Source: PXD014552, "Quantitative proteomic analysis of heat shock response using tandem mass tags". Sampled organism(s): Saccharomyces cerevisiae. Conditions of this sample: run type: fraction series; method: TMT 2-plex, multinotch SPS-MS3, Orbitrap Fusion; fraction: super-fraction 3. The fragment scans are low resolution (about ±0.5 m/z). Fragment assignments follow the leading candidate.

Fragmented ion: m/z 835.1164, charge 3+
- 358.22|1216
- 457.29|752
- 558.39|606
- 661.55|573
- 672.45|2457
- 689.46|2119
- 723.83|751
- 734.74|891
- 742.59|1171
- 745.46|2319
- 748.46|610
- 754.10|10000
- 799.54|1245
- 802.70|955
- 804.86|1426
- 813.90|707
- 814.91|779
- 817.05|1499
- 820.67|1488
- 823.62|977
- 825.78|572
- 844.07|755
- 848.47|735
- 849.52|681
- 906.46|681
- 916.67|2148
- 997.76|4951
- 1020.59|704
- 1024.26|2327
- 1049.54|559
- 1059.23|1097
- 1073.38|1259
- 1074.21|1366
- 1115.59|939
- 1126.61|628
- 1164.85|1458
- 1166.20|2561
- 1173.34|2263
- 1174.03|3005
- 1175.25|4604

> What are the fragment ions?
y5 at 661.55 | y6 at 748.46 | y8 at 906.46 | y9 at 1020.59 | y10++ at 689.46 | y11++ at 754.10 | y14++ at 916.67 | y16++ at 1024.26 | y17++ at 1073.38 | b1 at 358.22 | b2 at 457.29 | b3 at 558.39 | b4 at 672.45 | b7 at 997.76 | b8 at 1126.61 | b9++ at 742.59 | b10++ at 799.54 | b15++ at 1059.23 | b16++ at 1115.59 | y12-H2O++ at 802.70

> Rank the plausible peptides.
[+229.1629]-QVTNPIDEK[+229.1629]NGTSNC[+57.0215]IVR
Match confidence: confident, 99%
Alternative assignments: n/a

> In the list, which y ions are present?
y5, y6, y8, y9, y10, y11, y14, y16 and y17.

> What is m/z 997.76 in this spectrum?
m/z 997.76 is due to b7, that is, the first 7 residues (QVTNPID), charge 1+.